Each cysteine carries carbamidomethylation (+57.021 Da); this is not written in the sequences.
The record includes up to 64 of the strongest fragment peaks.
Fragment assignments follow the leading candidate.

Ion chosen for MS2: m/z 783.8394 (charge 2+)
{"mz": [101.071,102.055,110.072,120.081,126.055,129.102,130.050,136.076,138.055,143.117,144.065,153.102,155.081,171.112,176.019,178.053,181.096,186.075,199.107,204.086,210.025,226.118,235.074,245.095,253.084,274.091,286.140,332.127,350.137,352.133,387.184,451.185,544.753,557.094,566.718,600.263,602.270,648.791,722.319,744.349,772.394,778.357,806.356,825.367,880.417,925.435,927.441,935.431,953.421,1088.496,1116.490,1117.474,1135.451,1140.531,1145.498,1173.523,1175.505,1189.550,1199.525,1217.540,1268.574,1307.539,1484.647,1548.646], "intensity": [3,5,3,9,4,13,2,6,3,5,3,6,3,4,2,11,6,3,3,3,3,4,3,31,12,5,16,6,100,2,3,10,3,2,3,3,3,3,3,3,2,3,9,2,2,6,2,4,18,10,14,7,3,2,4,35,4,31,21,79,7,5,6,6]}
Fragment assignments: y2 253.084, y3 350.137, y4 451.185, b5 602.270, b7 806.356, b8 953.421, b9 1116.490, b10 1217.540, y2-H2O 235.074, y3-CH4SO 286.140, y3-H2O 332.127, y4-CH4SO 387.184, b10-H2O 1199.525, b10-H2O(2+) 600.263, b11-H2O(2+) 648.791, a8 925.435, a9 1088.496, a10 1189.550, int. TP-CO 171.112, int. TP-H2O 181.096, int. TP 199.107, int. PM(ox) 245.095, immonium E 102.055, immonium F 120.081, immonium Y 136.076
Call: VCGERGFFYTPM(ox)S
Estimated confidence: secure
Precursor error: -0.0 ppm
Bond coverage: 6 of 12
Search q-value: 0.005
Observed mass: 1565.664 Da
Order not fixed by the main ion series: V1-R5, G6-F7, M12-S13

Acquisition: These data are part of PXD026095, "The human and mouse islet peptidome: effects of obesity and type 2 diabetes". Species listed for the study: Homo sapiens and Mus musculus. Was there a digestion step? No, the peptides were measured without protease treatment. Which instrument? Q Exactive.